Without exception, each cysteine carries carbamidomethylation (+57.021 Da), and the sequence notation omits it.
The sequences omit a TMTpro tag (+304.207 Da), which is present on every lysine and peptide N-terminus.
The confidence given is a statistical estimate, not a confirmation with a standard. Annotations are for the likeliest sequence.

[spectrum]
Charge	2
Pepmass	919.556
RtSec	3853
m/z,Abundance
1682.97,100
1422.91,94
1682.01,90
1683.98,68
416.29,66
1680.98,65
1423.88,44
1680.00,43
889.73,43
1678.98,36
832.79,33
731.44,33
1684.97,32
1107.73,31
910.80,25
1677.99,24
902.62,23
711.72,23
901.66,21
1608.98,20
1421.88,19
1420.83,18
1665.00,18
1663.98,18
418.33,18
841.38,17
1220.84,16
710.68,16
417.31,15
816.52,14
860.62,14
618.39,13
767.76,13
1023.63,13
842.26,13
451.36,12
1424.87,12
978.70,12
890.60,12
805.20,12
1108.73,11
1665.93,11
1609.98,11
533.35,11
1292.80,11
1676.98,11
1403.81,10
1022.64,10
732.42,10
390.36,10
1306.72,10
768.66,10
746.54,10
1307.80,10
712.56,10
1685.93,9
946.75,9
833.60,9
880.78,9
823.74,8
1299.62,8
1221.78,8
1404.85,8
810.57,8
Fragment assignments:
- y3, 416.29
- y5, 618.39
- y6, 731.44
- y7, 860.62
- y8, 1292.80
- y9, 1420.83
- b1, 418.33
- b3, 978.70
- b4, 1107.73
- b5, 1220.84
- b7, 1422.91
- b9, 1663.98
- b9++, 832.79
- y9-NH3, 1403.81
- a1, 390.36
- precursor-H2O++, 910.80
- y3 M+1, 417.31
- y6 M+1, 732.42
- b4 M+1, 1108.73
- b5 M+1, 1221.78
- y9 M+1, 1421.88
- b7 M+1, 1423.88
- b9 M+1, 1665.00
Top hit: IQKELSDLQR (99%)
PTMs: only the fixed ones
Elemental formula: C68[13C]14H142N18[15N]4O24
Calculated mass: 1837.0918 Da
Neutral mass: 1837.097 Da
Order not shown by the fragments: S6-D7, L8-Q9

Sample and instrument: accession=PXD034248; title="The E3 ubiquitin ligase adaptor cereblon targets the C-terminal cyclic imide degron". Organism: Homo sapiens. The digesting enzyme was trypsin. How were the ions fragmented? By CID. Fragment masses are of low resolution, good to about 0.5 m/z.